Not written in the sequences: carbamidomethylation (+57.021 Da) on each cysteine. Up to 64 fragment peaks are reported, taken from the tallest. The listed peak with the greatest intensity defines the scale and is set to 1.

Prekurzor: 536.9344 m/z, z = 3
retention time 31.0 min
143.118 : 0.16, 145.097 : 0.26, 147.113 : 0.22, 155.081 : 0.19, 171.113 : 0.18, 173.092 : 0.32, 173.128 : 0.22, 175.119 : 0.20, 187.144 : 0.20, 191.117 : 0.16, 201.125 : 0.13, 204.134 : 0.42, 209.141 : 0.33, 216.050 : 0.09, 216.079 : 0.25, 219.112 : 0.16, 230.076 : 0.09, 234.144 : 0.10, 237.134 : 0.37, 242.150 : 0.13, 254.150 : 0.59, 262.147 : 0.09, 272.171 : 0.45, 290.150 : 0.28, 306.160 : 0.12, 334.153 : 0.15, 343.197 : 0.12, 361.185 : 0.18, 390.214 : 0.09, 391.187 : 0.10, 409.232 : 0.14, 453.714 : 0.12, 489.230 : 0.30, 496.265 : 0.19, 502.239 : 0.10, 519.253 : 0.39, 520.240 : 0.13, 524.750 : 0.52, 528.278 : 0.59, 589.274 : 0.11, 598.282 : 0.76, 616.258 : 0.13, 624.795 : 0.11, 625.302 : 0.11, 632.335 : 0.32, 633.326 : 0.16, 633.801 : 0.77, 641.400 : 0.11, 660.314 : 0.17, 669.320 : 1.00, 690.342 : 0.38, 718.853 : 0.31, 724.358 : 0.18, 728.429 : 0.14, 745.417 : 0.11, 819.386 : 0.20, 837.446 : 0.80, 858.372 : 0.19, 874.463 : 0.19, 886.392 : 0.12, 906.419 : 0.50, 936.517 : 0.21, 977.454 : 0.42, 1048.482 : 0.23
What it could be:
1. ATVAAFAASEGHSHPR [99%]
Modified residues: none | Elemental formula: C69H105N23O22 | Measured neutral mass: 1607.781 Da | Order not fixed by the main ion series: A1-T2, V3-A4
Ion assignments:
- 143.118: int VA-CO
- 145.097: a2+
- 155.081: b2-H2O+
- 171.113: int VA
- 173.092: b2+
- 173.128: int TV-CO
- 175.119: y1+
- 191.117: int AF-CO
- 201.125: int TV
- 219.112: int AF
- 242.150: int VAA
- 254.150: b3-H2O+
- 272.171: y2+
- 290.150: int AAF
- 343.197: b4+
- 361.185: int AAFA
- 409.232: y3+
- 453.714: y8++
- 489.230: y9++
- 496.265: y4+
- 524.750: y10++
- 589.274: y11-H2O++
- 598.282: y11++
- 624.795: y12-H2O++
- 625.302: y12-H2O++ isotope
- 632.335: b7+
- 633.326: y5+
- 633.801: y12++
- 660.314: b14-H2O++
- 669.320: b14++
- 690.342: y6+
- 718.853: y14++
- 819.386: y7+
- 906.419: y8+
- 977.454: y9+
- 1048.482: y10+

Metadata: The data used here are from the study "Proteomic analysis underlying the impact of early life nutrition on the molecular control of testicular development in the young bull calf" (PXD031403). The sample was taken from Bos taurus. The peptides come from proteins digested with trypsin. Acquisition: HCD on Q Exactive.